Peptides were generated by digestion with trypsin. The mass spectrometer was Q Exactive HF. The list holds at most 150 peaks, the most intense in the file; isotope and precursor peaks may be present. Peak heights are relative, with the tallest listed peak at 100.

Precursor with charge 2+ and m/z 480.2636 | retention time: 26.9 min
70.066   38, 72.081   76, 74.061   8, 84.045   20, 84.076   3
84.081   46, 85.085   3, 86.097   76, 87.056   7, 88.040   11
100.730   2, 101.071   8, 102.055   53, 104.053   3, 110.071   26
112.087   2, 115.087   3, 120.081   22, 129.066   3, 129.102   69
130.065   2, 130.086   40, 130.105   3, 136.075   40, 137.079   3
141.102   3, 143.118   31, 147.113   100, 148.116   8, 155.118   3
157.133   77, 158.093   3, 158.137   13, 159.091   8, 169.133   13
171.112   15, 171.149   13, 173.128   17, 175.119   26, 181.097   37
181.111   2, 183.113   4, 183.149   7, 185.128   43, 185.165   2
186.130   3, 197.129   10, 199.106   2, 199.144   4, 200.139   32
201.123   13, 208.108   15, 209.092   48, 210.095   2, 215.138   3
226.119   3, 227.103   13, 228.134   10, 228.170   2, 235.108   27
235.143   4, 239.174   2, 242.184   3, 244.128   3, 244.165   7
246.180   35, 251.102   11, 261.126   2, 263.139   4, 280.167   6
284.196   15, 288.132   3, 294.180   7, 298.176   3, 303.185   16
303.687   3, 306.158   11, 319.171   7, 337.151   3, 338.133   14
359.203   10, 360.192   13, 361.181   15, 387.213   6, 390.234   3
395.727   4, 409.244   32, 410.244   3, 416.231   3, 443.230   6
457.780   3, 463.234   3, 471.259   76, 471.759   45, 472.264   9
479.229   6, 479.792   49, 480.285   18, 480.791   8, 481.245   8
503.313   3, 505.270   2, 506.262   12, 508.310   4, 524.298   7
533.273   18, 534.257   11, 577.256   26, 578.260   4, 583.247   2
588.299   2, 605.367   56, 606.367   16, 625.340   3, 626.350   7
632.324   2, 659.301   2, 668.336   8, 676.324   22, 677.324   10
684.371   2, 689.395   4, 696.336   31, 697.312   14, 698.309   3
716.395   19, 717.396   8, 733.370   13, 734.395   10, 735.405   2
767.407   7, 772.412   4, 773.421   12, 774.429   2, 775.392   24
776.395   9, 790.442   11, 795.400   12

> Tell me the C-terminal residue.
Lysine [K].

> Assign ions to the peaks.
147.113 -> y1 | 246.180 -> y2 | 409.244 -> y3 | 508.310 -> y4 | 605.367 -> y5 | 303.185 -> y5 2+ | 734.395 -> y6 | 416.231 -> y7 2+ | 226.119 -> b2 | 129.102 -> y1-H2O | 130.086 -> y1-NH3 | 228.170 -> y2-H2O | 716.395 -> y6-H2O | 208.108 -> b2-H2O | 209.092 -> b2-NH3 | 337.151 -> b3-H2O | 338.133 -> b3-NH3 | 533.273 -> b5-H2O | 534.257 -> b5-NH3 | 696.336 -> b6-H2O | 697.312 -> b6-NH3 | 795.400 -> b7-H2O | 101.071 -> a1 | 471.259 -> prec-H2O 2+ | 169.133 -> int. PV-CO | 197.129 -> int. PV | 199.106 -> int. PE-CO | 227.103 -> int. PE | 235.143 -> int. VY-CO | 263.139 -> int. VY | 360.192 -> int. PVY | 70.066 -> Imm-P | 72.081 -> Imm-V | 84.045 -> Imm-E-H2O | 84.081 -> Imm-K-NH3 | 102.055 -> Imm-E | 136.075 -> Imm-Y | 85.085 -> Imm-K-NH3 iso1 | 130.105 -> y1-H2O iso1 | 137.079 -> Imm-Y iso1 | 148.116 -> y1 iso1 | 210.095 -> b2-NH3 iso1 | 303.687 -> y5 2+ iso1 | 410.244 -> y3 iso1 | 471.759 -> prec-H2O 2+ iso1 | 472.264 -> prec-H2O 2+ iso2 | 606.367 -> y5 iso1 | 698.309 -> b6-NH3 iso1 | 717.396 -> y6-H2O iso1

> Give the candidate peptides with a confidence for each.
QPEPVYVK
Assignment confidence: 99%
Looks chimeric with: AIVVTDGER (2+), giving 175.119 -> y1 | 185.128 -> b2 | 284.196 -> b3 | 361.181 -> y3 | 577.256 -> y5 | 676.324 -> y6 | 775.392 -> y7